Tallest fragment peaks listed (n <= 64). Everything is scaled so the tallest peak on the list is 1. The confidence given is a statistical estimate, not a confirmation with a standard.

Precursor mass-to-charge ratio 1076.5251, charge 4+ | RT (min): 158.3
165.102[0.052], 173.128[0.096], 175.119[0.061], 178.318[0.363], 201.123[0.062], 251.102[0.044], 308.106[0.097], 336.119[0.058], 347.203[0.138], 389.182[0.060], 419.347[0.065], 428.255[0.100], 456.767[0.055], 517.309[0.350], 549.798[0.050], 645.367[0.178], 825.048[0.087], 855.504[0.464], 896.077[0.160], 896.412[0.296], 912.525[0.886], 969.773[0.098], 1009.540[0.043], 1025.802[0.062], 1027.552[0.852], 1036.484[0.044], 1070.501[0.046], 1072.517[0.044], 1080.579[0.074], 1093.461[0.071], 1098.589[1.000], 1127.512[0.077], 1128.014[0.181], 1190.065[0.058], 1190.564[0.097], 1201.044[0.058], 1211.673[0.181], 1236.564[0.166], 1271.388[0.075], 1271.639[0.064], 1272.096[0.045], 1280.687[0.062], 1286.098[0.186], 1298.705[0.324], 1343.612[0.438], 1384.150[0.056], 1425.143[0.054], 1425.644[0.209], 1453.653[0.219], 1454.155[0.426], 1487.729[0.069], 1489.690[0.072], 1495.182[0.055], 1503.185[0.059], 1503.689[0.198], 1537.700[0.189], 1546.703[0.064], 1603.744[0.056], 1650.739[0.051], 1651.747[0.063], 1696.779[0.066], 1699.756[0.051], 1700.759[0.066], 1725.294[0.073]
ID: FC(+57.02)GSEGLENVKNLSDFRNADFAVDYGVSIADGPLQGLTAR 99%
Mass error: +1.4 ppm | Explained intensity: 80% | Bond coverage: 20 of 39 | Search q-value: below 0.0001
Fragment matches: 165.102 (y3-H2O++); 173.128 (int(LS-CO)); 175.119 (y1); 201.123 (int(LS)); 308.106 (b2); 336.119 (int(DYG)); 347.203 (y3); 428.255 (y8++); 456.767 (y9++); 517.309 (y5); 549.798 (y11++); 645.367 (y6); 855.504 (y8); 896.077 (b24+++); 896.412 (b24+++ 13C); 912.525 (y9); 1009.540 (y10-H2O); 1027.552 (y10); 1080.579 (y11-H2O); 1093.461 (b10); 1098.589 (y11); 1127.512 (b20++); 1128.014 (b20++ 13C); 1201.044 (b21++); 1211.673 (y12); 1236.564 (b22++); 1280.687 (y13-H2O); 1286.098 (b23++); 1298.705 (y13); 1343.612 (b24++); 1425.143 (b25++); 1453.653 (b26++); 1454.155 (b26++ 13C); 1503.185 (b27++); 1503.689 (b27++ 13C); 1537.700 (b28-H2O++); 1546.703 (b28++); 1650.739 (b15); 1651.747 (b15 13C)

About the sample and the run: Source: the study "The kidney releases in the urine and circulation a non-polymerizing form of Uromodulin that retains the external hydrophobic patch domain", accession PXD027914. Sample details: organism: Homo sapiens; method: Orbitrap Fusion Lumos, trypsin digest, EThcD. Cleaved with trypsin. Fragmentation type: HCD.